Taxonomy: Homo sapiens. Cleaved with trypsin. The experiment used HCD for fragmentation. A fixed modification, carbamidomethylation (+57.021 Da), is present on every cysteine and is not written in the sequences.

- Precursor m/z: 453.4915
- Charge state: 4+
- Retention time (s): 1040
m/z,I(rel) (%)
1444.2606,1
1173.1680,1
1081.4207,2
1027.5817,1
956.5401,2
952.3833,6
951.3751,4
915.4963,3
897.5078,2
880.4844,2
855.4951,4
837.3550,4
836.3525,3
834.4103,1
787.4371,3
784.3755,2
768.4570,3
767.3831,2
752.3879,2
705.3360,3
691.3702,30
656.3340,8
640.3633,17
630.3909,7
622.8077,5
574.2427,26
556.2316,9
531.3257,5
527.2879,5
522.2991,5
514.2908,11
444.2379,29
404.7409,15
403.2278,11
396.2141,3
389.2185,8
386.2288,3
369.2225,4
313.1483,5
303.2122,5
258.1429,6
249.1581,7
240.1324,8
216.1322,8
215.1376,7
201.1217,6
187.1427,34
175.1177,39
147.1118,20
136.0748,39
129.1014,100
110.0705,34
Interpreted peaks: 147.1118 y1 +K; 444.2379 y4 +PAE; 640.3633 y6 +PV; 768.4570 y7 +K; 855.4951 y8 +S; 956.5401 y9 +T; 1027.5817 y10 +A; 514.2908 y10^2+; 258.1429 b2 +KE; 574.2427 b6; 784.3755 b8 +PL; 129.1014 y1-H2O; 240.1324 b2-H2O; 556.2316 b6-H2O
Match: KEGSDGPLATSKPVPAEK
Probability correct: 0.99
Lower-ranked matches: -
Mods: none
Backbone bonds with an ion: 9 of 17
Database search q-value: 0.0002
Source protein: Signal recognition particle receptor subunit alpha (SRPRA, P08240)
Residues: 174-191
Organism: Homo sapiens
Neutral mass: 1809.937 Da